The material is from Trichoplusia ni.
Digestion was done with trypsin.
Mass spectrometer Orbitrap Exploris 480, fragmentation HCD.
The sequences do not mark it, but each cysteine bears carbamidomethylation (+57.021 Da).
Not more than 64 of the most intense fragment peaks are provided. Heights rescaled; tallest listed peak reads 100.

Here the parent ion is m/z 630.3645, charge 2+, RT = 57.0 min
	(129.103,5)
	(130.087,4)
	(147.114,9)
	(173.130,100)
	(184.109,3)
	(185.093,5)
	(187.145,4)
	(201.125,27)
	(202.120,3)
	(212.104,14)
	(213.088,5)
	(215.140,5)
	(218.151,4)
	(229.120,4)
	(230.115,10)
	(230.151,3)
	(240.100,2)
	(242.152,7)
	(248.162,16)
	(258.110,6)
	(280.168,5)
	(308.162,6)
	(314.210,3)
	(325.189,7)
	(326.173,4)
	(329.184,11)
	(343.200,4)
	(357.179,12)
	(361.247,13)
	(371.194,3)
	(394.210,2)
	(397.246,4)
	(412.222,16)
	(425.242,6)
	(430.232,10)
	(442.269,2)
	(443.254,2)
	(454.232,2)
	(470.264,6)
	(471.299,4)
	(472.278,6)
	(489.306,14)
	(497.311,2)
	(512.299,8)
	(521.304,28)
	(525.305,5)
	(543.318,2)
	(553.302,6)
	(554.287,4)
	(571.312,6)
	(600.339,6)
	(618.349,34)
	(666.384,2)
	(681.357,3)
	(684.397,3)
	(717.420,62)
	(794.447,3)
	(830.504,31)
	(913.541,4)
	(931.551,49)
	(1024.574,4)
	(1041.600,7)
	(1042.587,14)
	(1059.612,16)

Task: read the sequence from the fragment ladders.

Neutral precursor mass: 1258.714 Da, from m/z 630.3645 at charge 2+.

y ladder, read from the C-terminal end, beginning with water plus a proton (19.018):
y1 147.114: +128.096 = K
y2 248.162: +101.048 = T
y3 361.247: +113.085 = L/I
y4 489.306: +128.059 = Q
y5 618.349: +129.043 = E
y6 717.420: +99.071 = V
y7 830.504: +113.084 = L/I
y8 931.551: +101.047 = T
y9 1059.612: +128.061 = Q
End of the y ladder to MH+: 200.11 = maybe L/I + S, or T + V; order not shown

b ladder, read from the N-terminal end, beginning with a proton (1.007):
b2 201.125: +200.118 = maybe L/I + S, or T + V; order not shown
b3 329.184: +128.059 = Q
b4 430.232: +101.048 = T
b5 543.318: +113.086 = L/I

Putting the steps together: [200.118 Da]QTLVEQLTK. This is not a full sequence. Each L may be isoleucine.

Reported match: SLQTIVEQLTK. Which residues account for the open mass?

- SL: calculated 200.116, observed 200.118
Peptide mass: 1258.713 Da (calculated).

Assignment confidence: 0.99
Fragment matches:
ion	m/z
a2	173.130
y6	717.420
y8	931.551
y5	618.349
y7	830.504
y9-H2O^2+	521.304
b2	201.125
y2	248.162
b4-H2O	412.222
y9	1059.612
int(QT-H2O)	212.104
y4	489.306
y9-NH3	1042.587
y3	361.247
int(VEQ)	357.179
b3	329.184
int(QT)	230.115
b4	430.232
y1	147.114
int(LQT-H2O)	325.189
int(LQ)	242.152
y9-H2O	1041.600
int(IVEQ)	470.264
y4-NH3	472.278
y5-H2O	600.339
int(EQ)	258.110
y1-H2O	129.103
b5-H2O	525.305
int(TI)	215.140
int(LQT)	343.200
int(VE)	229.120
y1-NH3	130.087
int(TI-CO)	187.145
y8-H2O	913.541
y4-H2O	471.299
y2-H2O	230.151
int(EQL)	371.194
int(QT-CO)	202.120
int(TIV)	314.210
b5	543.318
int(TIVE)	443.254
int(EQ-H2O)	240.100
int(QTIV)	442.269